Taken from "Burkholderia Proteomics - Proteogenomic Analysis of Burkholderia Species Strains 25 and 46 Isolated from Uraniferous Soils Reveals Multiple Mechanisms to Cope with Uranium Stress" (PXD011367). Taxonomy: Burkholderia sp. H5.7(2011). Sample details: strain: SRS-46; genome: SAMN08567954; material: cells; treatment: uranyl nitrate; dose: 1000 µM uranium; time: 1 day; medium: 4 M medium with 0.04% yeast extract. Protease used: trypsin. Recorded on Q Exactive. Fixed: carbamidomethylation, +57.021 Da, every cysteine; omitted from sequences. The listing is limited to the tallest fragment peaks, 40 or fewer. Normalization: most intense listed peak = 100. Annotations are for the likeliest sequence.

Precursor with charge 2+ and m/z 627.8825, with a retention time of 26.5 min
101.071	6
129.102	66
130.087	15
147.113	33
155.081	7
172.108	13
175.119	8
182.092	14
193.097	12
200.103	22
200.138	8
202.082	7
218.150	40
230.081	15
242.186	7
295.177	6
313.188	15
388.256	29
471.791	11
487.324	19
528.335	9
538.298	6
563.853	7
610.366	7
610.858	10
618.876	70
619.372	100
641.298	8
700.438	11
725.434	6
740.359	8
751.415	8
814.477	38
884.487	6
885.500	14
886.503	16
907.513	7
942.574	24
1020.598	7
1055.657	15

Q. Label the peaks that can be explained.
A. y1 at 147.113, y2 at 218.150, y4 at 388.256, y5 at 487.324, y7 at 700.438, y8 at 814.477, y9 at 942.574, y9²⁺ at 471.791, y10 at 1055.657, y10²⁺ at 528.335, y11²⁺ at 563.853, b2 at 200.103, b3 at 313.188, y1-H2O at 129.102, y1-NH3 at 130.087, y2-H2O at 200.138, b2-H2O at 182.092, b3-H2O at 295.177, b5-NH3 at 538.298, b7-NH3 at 751.415, a1 at 101.071, a2 at 172.108, p-H2O²⁺ at 618.876, p-NH3²⁺ at 619.372, int(LK) at 242.186

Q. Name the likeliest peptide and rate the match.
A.
- QALKNNVVGLAK (very strong, 99%)

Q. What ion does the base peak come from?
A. The ion p-NH3²⁺ gives the peak at m/z 619.372; it corresponds to the whole peptide after loss of ammonia.

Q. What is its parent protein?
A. Hydrolase (C5615_26385, A0A2S8II68, Burkholderia cepacia), residues 35 to 46 (not unique: other genes encoding it, 2).

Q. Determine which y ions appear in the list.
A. y1, y2, y4, y5, y7, y8, y9, y10 and y11.